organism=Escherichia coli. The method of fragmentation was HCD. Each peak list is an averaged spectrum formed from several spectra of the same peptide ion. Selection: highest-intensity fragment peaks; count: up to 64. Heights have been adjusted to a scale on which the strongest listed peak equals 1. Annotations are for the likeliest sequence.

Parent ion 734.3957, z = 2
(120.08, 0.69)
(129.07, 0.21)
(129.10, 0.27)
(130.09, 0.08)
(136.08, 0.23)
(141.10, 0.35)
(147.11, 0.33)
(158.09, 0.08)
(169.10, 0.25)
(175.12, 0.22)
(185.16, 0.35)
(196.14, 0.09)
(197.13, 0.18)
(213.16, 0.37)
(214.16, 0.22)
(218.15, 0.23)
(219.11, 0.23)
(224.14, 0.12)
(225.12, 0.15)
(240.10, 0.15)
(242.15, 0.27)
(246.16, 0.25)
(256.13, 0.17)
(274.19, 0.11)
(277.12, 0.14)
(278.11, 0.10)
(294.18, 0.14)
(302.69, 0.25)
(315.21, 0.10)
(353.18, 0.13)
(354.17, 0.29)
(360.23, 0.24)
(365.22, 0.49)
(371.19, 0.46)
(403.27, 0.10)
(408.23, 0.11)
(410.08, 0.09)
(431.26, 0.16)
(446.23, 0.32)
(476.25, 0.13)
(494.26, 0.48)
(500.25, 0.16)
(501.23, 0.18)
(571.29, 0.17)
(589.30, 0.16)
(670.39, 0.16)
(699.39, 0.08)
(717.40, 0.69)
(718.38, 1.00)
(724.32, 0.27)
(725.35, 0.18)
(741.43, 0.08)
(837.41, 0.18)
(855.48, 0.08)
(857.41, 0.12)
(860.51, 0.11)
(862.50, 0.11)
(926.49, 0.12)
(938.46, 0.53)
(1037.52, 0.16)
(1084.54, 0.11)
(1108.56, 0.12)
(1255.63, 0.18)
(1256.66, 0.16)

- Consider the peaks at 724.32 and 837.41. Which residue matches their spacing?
  The gap amounts to 113.09; the matching residue is leucine or isoleucine (L/I) at residue mass 113.08.

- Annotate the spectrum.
  y1 +R 175.12 | y2 +A 246.16 | y4 +AE 446.23 | y6 +YD 724.32 | y7 +I 837.41 | y8 +T 938.46 | y9 +V 1037.52 | y10 +A 1108.56 | y11 +F 1255.63 | b2 +LV 213.16 | b3 +F 360.23 | b4 +A 431.26 | y1-NH3 158.09 | a2 185.16 | a4 403.27 | F immonium 120.08 | Y immonium 136.08

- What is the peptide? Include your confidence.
  LVFAVTIYDAEAR
ID confidence: 0.99
Lower-ranked matches: nothing close

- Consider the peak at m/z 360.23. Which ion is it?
  m/z 360.23 is b3: the first 3 residues (LVF), charge 1+.

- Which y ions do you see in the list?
  y1, y2, y4, y6, y7, y8, y9, y10 and y11.